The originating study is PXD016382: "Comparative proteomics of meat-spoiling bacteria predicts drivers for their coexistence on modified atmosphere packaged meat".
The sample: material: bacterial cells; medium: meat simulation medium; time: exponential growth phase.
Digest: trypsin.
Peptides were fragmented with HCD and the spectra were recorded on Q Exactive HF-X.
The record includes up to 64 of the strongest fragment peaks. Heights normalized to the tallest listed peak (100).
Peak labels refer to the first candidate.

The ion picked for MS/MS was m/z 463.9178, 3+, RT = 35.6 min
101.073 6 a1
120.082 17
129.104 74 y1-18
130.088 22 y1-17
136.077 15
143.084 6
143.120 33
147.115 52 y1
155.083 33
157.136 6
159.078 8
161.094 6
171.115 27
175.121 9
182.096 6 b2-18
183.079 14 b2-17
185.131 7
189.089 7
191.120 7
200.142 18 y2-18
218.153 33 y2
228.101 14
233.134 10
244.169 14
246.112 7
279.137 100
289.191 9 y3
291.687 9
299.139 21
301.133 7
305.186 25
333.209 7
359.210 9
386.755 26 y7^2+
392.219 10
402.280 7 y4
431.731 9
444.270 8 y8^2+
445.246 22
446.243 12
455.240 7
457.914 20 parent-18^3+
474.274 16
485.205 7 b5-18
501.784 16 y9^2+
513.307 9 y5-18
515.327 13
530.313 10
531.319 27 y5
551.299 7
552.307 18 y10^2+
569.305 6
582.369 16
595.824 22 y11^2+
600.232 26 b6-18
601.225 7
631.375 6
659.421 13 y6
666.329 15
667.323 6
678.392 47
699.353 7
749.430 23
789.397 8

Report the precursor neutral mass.
Neutral mass: 1388.732 Da; formula: (m/z − 1.00728) × 3.

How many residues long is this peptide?
Number of residues: 13.

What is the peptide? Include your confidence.
1. QASTDDLKEIAAK - 99%

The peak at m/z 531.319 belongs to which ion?
That's y5 at m/z 531.319, in other words the last 5 residues (EIAAK), charge 1+.

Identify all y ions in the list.
y1, y2, y3, y4, y5, y6, y7, y8, y9, y10 and y11.

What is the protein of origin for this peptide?
protein-N(pi)-phosphohistidine--sucrose phosphotransferase (KIJ07_04245, A0ABS7V3G7, Leuconostoc gelidum), residues 84 to 96; the same sequence is also encoded elsewhere (other genes: 3).

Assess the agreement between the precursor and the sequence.
Theory gives m/z 463.9122; the error is then +12.1 ppm.